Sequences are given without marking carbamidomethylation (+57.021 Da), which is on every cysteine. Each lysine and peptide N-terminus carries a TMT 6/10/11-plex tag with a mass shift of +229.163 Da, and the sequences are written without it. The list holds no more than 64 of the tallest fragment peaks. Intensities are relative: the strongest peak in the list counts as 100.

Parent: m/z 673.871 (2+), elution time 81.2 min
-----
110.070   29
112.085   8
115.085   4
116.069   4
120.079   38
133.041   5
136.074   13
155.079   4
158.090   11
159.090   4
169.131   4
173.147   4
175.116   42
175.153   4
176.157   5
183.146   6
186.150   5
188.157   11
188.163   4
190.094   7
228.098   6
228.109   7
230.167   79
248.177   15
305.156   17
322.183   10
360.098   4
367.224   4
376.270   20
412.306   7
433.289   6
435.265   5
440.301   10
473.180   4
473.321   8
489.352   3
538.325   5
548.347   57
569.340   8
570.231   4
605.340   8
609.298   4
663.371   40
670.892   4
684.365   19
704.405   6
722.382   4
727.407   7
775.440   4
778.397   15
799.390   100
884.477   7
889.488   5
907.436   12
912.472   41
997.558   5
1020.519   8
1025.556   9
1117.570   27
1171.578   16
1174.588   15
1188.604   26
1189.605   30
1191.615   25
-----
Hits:
1. PIEDDLIFR | 0.99
Chemical formula: C59[13C]4H100N13[15N]O18
Theoretical neutral mass: 1345.7445 Da
Bond coverage: 8 of 8
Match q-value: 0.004
Precursor neutral mass: 1345.727 Da
Stretches of unproven order: none
What each peak is: 799.390 b5, 230.167 intact tag, 548.347 y4, 175.116 y1, 912.472 b6, 663.371 y5, 120.079 imm F, 684.365 b4, 305.156 y2-NH3, 778.397 y6, 907.436 y7, 158.090 y1-NH3, 322.183 y2, 440.301 b2, 1025.556 b7, 1020.519 y8, 112.085 imm R-NH3, 569.340 b3, 412.306 a2, 884.477 a6, 997.558 a7, 435.265 y3, 473.180 internal-IEDD, 360.098 internal-EDD

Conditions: Sample source (organism): Mus musculus. Protease: trypsin. The measurements used Orbitrap Exploris 240 as the mass spectrometer and HCD for fragmentation.